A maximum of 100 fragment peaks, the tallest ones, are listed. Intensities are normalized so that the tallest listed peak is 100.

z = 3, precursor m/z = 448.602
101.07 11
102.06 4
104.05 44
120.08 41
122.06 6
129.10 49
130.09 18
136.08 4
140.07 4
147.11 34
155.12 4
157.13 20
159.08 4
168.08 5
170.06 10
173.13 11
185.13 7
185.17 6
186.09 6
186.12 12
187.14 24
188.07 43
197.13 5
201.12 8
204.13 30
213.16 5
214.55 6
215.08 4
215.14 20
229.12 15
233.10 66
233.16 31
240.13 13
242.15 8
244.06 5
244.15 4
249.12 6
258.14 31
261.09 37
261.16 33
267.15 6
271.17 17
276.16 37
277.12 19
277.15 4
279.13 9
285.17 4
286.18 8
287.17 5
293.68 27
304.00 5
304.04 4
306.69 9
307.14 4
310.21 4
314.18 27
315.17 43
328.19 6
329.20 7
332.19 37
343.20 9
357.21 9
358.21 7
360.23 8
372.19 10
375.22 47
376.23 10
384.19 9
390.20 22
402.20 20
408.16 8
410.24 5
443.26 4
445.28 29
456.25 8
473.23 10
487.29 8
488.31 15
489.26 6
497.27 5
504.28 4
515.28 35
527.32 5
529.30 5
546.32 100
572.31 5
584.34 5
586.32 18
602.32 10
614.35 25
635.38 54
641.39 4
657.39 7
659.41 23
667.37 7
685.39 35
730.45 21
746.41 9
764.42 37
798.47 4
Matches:
1. TGKDLVAITLQGK (0.99)
Molecular formula: C59H106N16O19
Intensity explained: 41%
Backbone bonds with an ion: 11 of 12
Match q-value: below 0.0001
Source protein: YceI-like domain protein (HCBAA847_0086, A0AAI8QF86)
Taxon: Helicobacter cinaedi
Residues whose order the peaks leave open: T1-G2
Peak assignments: 101.07 is imm Q | 129.10 is y(1)-H2O | 130.09 is y(1)-NH3 | 147.11 is y(1) | 159.08 is b(2) | 186.12 is y(2)-H2O | 204.13 is y(2) | 258.14 is b(5)++ | 286.18 is int(AIT) | 287.17 is b(3) | 314.18 is y(3)-H2O | 315.17 is y(3)-NH3 | 328.19 is int(DLV) | 332.19 is y(3) | 343.20 is b(7)++ | 357.21 is y(7)-NH3++ | 384.19 is b(4)-H2O | 402.20 is b(4) | 445.28 is y(4) | 487.29 is a(5) | 497.27 is b(5)-H2O | 515.28 is b(5) | 529.30 is y(5)-NH3 | 546.32 is y(5) | 614.35 is b(6) | 641.39 is y(6)-H2O | 657.39 is a(7) | 659.41 is y(6) | 667.37 is b(7)-H2O | 685.39 is b(7) | 730.45 is y(7) | 798.47 is b(8)
Apparently also in the isolation window: MEFIVEK, charge 2, m/z 448.23; its peaks: 261.09 is b(2) | 276.16 is y(2) | 375.22 is y(3) | 408.16 is b(3) | 488.31 is y(4) | 635.38 is y(5) | 764.42 is y(6)

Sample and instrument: Taxonomy: Helicobacter cinaedi CCUG 18818 = ATCC BAA-847. Protease for the digest: trypsin. The mass spectrometer was Q Exactive HF.